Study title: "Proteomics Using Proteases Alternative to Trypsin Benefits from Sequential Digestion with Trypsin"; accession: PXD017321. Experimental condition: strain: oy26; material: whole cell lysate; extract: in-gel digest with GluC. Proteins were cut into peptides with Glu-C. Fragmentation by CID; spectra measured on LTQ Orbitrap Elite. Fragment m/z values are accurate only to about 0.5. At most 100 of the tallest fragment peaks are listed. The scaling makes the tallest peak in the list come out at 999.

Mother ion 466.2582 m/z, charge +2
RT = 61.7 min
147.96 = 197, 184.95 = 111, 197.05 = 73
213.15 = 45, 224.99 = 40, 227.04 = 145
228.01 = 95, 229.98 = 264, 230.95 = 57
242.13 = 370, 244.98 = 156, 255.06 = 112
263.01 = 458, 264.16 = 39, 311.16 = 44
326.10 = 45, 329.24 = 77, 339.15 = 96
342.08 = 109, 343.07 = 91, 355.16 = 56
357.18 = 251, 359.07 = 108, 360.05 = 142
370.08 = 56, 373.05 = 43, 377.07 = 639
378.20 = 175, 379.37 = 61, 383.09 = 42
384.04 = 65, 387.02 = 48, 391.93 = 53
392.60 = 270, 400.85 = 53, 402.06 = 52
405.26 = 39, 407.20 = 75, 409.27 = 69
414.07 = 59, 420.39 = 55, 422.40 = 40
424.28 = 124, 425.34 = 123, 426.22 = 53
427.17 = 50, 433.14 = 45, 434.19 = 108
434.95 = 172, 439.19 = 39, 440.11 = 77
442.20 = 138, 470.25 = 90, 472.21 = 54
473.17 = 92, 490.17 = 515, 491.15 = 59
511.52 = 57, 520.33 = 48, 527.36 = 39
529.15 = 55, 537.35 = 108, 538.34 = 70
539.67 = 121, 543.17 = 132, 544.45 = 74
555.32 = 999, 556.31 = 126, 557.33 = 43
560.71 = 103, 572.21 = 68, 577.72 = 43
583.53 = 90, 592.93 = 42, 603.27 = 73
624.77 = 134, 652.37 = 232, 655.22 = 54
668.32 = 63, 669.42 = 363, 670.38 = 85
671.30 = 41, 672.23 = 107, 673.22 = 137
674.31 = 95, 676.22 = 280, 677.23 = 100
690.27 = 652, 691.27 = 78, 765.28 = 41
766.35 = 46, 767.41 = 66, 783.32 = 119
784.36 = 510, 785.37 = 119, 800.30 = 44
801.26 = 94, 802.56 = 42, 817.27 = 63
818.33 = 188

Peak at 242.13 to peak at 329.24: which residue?
That is a gap of 87.11, so it matches serine (S) (residue mass 87.03).

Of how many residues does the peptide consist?
It has 8 residues.

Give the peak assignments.
mz,ion
147.96,y1 +E
263.01,y2 +D
377.07,y3 +N
490.17,y4 +L
603.27,y5 +L
690.27,y6 +S
818.33,y7 +K
242.13,b2 +LK
329.24,b3 +S
442.20,b4 +L
555.32,b5 +L
669.42,b6 +N
784.36,b7 +D
244.98,y2-H2O
359.07,y3-H2O
360.05,y3-NH3
472.21,y4-H2O
473.17,y4-NH3
672.23,y6-H2O
673.22,y6-NH3
311.16,b3-H2O
424.28,b4-H2O
537.35,b5-H2O
652.37,b6-NH3
766.35,b7-H2O
767.41,b7-NH3
527.36,a5
378.20,y3 M+1
491.15,y4 M+1
556.31,b5 M+1
670.38,b6 M+1
691.27,y6 M+1
785.37,b7 M+1

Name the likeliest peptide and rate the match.
LKSLLNDE, 0.99

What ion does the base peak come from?
m/z 555.32 corresponds to b5, i.e. the first 5 residues (LKSLL), charge 1+.

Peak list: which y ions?
y1, y2, y3, y4, y5, y6 and y7.

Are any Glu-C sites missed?
None.